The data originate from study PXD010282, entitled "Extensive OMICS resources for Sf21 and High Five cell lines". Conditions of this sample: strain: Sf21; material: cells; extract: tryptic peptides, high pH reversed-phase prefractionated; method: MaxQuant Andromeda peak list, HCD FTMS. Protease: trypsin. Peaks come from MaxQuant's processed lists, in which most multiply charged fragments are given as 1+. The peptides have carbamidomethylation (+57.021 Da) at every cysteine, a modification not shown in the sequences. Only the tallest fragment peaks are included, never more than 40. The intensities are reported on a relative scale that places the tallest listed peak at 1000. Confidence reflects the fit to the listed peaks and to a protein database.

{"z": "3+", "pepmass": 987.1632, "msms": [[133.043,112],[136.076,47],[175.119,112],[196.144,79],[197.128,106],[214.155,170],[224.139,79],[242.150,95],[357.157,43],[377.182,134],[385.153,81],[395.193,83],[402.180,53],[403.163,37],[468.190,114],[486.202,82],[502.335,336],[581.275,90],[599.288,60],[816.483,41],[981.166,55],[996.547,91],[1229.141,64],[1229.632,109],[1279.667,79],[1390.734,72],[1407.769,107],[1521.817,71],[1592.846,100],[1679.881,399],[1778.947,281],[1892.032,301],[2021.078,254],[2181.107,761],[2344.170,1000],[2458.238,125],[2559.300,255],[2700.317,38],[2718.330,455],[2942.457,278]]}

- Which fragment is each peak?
  175.119 y1 +R; 502.335 y4 +IIT; 996.547 y9; 1407.769 y13; 1521.817 y14 +N; 1592.846 y15 +A; 1679.881 y16 +S; 1778.947 y17 +V; 1892.032 y18 +L; 2021.078 y19 +E; 2181.107 y20 +C; 2344.170 y21 +Y; 1229.141 y22^2+ +L; 2718.330 y24 +CT; 242.150 b2 +QL; 402.180 b3 +C; 1390.734 y13-NH3; 2700.317 y24-H2O; 224.139 b2-H2O; 385.153 b3-NH3; 486.202 b4-NH3; 599.288 b5-NH3; 214.155 a2; 981.166 precursor-H2O^3+; 403.163 internal CEL; 133.043 C(cam) immonium; 136.076 Y immonium; 1229.632 y22^2+ iso1

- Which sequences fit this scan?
  QLCTLYCELVSANPASRPNPADIITR 0.99

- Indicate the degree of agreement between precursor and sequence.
  Error -0.5 ppm vs. calculated m/z 987.1637.

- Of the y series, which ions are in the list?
  y1, y4, y9, y13, y14, y15, y16, y17, y18, y19, y20, y21, y22 and y24.

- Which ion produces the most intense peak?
  For m/z 2344.170, the assignment is y21: the last 21 residues (YCELVSANPASRPNPADIITR), charge 1+.

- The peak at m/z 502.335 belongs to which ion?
  m/z 502.335: y4, the last 4 residues (IITR), charge 1+.